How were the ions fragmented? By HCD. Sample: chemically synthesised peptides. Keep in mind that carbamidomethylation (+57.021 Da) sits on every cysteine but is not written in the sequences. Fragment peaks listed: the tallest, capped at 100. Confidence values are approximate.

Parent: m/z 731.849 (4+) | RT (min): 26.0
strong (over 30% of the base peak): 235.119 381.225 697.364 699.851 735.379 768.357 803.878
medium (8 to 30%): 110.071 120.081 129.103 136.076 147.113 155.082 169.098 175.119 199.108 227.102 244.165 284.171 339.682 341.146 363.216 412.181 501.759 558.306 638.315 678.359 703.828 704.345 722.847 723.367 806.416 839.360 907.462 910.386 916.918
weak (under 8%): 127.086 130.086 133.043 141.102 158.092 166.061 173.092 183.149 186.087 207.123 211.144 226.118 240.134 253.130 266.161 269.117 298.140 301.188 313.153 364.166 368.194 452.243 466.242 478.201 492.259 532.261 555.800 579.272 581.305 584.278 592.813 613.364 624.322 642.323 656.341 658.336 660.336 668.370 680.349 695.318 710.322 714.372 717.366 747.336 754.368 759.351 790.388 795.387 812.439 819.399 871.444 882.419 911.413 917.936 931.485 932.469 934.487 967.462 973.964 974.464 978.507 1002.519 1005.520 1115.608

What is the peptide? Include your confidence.
LPTRNDPHALCMEAPENATAGPAEPHK - confident, 99%

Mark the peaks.
110.071 H immonium | 127.086 int(GP-CO) | 129.103 y1-H2O | 130.086 y1-NH3 | 133.043 C(cam) immonium | 141.102 int(AP-CO) | 147.113 y1 | 155.082 int(GP) | 158.092 int(NA-CO) | 169.098 int(AP) | 173.092 int(AT) | 183.149 a2 | 186.087 int(NA) | 199.108 int(PT) | 207.123 int(PH-CO) | 211.144 b2 | 226.118 int(AGP) | 227.102 int(PE) | 235.119 int(PH) | 266.161 y2-H2O | 284.171 y2 | 298.140 int(EAP) | 339.682 y6++ | 341.146 int(PEN) | 363.216 y3-H2O | 368.194 y7++ | 381.225 y3 | 412.181 int(APEN) | 466.242 b8++ | 492.259 y4-H2O | 501.759 b9++ | 558.306 b10++ | 579.272 int(PHALC) | 581.305 y5 | 584.278 int(PTRND) | 638.315 b11++ | 678.359 y6 | 695.318 b12-NH3++ | 697.364 b6 | 703.828 b12++ | 717.366 y7-H2O | 735.379 y7 | 759.351 b13-H2O++ | 768.357 b13++ | 803.878 b14++ | 806.416 y8 | 907.462 y9 | 916.918 b16++ | 931.485 b8 | 978.507 y10 | 1002.519 b9 | 1115.608 b10

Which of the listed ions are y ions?
y1, y2, y3, y5, y6, y7, y8, y9 and y10.

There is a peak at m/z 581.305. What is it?
The signal at m/z 581.305 is annotated y5: the last 5 residues (AEPHK), charge 1+.